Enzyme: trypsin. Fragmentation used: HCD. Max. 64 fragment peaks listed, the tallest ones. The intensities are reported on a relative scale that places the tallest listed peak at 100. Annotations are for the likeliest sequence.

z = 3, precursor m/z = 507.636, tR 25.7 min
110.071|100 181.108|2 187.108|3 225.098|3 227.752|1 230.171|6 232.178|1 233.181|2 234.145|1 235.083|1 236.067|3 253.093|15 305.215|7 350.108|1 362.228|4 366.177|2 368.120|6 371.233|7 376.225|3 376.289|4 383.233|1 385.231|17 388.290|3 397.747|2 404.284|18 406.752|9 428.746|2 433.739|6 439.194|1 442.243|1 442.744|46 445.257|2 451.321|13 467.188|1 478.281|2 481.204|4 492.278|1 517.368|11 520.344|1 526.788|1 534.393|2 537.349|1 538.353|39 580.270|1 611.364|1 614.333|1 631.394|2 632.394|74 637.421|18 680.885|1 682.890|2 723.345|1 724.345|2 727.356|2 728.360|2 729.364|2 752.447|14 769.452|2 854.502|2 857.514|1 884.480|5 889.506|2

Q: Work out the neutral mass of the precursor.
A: M = (m/z − 1.00728) × 3 = 1519.886 Da.

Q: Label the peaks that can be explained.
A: 451.321 [y1+ +K(tmtpro)], 538.353 [y2+ +S], 637.421 [y3+ +V], 752.447 [y4+ +D], 889.506 [y5+ +H], 445.257 [y5++], 404.284 [b1+ +(tmtpro)-V], 517.368 [b2+ +L], 632.394 [b3+ +D], 769.452 [b4+ +H], 385.231 [b4++], 884.480 [b5+ +D], 442.744 [b5++], 492.278 [b6++ +V], 520.344 [y2-H2O+], 376.225 [b4-H2O++], 433.739 [b5-H2O++], 526.788 [b7-H2O++], 376.289 [a1+], 187.108 [int(VS)], 225.098 [int(DH-CO)], 253.093 [int(DH)], 366.177 [int(LDH)], 368.120 [int(DHD)], 439.194 [int(HDVS)], 467.188 [int(DHDV)], 481.204 [int(LDHD)], 110.071 [immonium H], 305.215 [whole tag]

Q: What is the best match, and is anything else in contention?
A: (tmtpro)-VLDHDVSK(tmtpro)
Chance of being right: 0.99
Other candidates: none

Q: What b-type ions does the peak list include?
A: b1, b2, b3, b4, b5 and b6.

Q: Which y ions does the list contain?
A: y1, y2, y3, y4 and y5.

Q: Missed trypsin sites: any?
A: The peptide contains none.